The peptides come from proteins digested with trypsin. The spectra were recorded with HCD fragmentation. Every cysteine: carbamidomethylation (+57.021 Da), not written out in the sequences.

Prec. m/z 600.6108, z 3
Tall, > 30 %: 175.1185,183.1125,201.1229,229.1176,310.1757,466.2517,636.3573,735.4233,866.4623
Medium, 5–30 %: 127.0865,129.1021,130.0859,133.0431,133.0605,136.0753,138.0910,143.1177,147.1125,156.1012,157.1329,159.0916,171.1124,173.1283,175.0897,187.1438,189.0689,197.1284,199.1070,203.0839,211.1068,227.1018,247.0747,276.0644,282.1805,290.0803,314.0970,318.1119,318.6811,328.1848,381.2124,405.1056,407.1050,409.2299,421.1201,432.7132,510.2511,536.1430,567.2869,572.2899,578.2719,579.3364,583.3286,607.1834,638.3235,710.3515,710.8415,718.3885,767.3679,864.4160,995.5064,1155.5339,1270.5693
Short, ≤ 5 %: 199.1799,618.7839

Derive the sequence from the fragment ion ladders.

The precursor ion (m/z 600.6108, charge 3+) has a neutral mass of 1798.811 Da.

The y ions, taken from the C-terminus, build up from water plus a proton (19.018):
y1 175.1185: +156.1007 = R
y3 409.2299: +234.1114 = possibly A + Y, or F + S, or H + P
y4 466.2517: +57.0218 = G
y5 579.3364: +113.0847 = L/I
y6 636.3573: +57.0209 = G
y7 735.4233: +99.0660 = V
y8 866.4623: +131.0390 = M
y9 995.5064: +129.0441 = E
y10 1155.5339: +160.0275 = C(+57.02)
y11 1270.5693: +115.0354 = D
MH+ - last y ion: 529.25 = an open gap

Here is the b series, read from the N-terminus and starting from a proton (1.007):
b2 229.1176: +228.1103 = possibly D + L/I, or E + V, or M + P
b3 328.1848: +99.0672 = V

b 328.1848 plus y 1270.5693 differs from the neutral mass plus two protons by 202.07 = possibly A + M, or D + S

Sequence with mass gaps: {228.1103}V{202.07}DCEMVGLG{234.1114}R. L is written for L/I.

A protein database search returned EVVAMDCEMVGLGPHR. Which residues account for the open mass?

228.1103 Da is EV, whose residues add up to 228.111.
202.07 Da is AM, whose residues add up to 202.078.
234.1114 Da is PH, whose residues add up to 234.112.
Total: 1798.816 Da calculated, 1798.811 Da from the precursor.

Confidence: very strong, 99%
Assignments: 133.0431 [imm C(cam)], 143.1177 [int(VA-CO)], 171.1124 [int(VA)], 175.0897 [int(AM-CO)], 175.1185 [y1], 201.1229 [a2], 203.0839 [int(AM)], 211.1068 [b2-H2O], 229.1176 [b2], 247.0747 [int(MD)], 276.0644 [int(DC)], 290.0803 [int(CE)], 310.1757 [b3-H2O], 318.1119 [int(AMD)], 318.6811 [y6++], 328.1848 [b3], 381.2124 [b4-H2O], 405.1056 [int(DCE)], 407.1050 [int(MDC)], 409.2299 [y3], 421.1201 [int(CEM)], 466.2517 [y4], 536.1430 [int(MDCE)], 578.2719 [y10++], 579.3364 [y5], 636.3573 [y6], 718.3885 [y7-NH3], 735.4233 [y7], 866.4623 [y8], 995.5064 [y9], 1155.5339 [y10], 1270.5693 [y11]